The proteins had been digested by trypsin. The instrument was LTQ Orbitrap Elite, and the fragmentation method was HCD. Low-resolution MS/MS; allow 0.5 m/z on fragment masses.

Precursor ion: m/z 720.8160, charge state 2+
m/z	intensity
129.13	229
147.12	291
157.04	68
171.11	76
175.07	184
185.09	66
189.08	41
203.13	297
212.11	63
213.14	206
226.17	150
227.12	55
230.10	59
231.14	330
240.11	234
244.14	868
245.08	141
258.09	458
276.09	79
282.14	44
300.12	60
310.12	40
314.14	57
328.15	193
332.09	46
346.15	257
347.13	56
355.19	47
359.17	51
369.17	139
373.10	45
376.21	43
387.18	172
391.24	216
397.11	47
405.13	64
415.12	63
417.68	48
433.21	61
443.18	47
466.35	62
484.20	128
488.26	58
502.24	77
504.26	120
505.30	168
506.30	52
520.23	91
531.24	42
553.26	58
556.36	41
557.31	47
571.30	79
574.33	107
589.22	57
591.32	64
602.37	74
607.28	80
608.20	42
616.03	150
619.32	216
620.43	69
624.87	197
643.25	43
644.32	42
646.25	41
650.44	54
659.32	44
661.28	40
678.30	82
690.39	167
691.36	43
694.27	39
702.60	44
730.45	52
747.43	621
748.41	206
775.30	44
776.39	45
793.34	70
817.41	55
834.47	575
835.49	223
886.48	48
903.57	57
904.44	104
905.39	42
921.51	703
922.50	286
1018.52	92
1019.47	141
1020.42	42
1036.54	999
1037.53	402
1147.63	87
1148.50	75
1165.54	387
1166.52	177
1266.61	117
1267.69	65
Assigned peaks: 244.14 [y2 +PK]; 391.24 [y3 +F]; 505.30 [y4 +N]; 619.32 [y5 +N]; 690.39 [y6 +A]; 747.43 [y7 +G]; 834.47 [y8 +S]; 417.68 [y8++]; 921.51 [y9 +S]; 1036.54 [y10 +D]; 1165.54 [y11 +E]; 1266.61 [y12 +T]; 175.07 [b2 +SS]; 276.09 [b3 +T]; 405.13 [b4 +E]; 520.23 [b5 +D]; 607.28 [b6 +S]; 694.27 [b7 +S]; 129.13 [y1-H2O]; 226.17 [y2-H2O]; 488.26 [y4-NH3]; 602.37 [y5-NH3]; 730.45 [y7-NH3]; 817.41 [y8-NH3]; 904.44 [y9-NH3]; 1018.52 [y10-H2O]; 1019.47 [y10-NH3]; 574.33 [y11-H2O++]; 624.87 [y12-H2O++]; 157.04 [b2-H2O]; 258.09 [b3-H2O]; 387.18 [b4-H2O]; 502.24 [b5-H2O]; 589.22 [b6-H2O]; 147.12 [y1 or a2]; 506.30 [y4 13C]; 608.20 [b6 13C]; 620.43 [y5 13C]; 691.36 [y6 13C]; 748.41 [y7 13C]; 835.49 [y8 13C]; 905.39 [y9-NH3 13C]; 922.50 [y9 13C]; 1020.42 [y10-NH3 13C]; 1037.53 [y10 13C]; 1166.52 [y11 13C]; 1267.69 [y12 13C]
Shortlist:
1. SSTEDSSGANNFPK (0.99)
Modifications: none
Share of listed intensity explained: 68%
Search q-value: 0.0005
Organism: Ruminiclostridium cellulolyticum
Measured neutral mass: 1439.617 Da
Order not shown by the fragments: P13-K14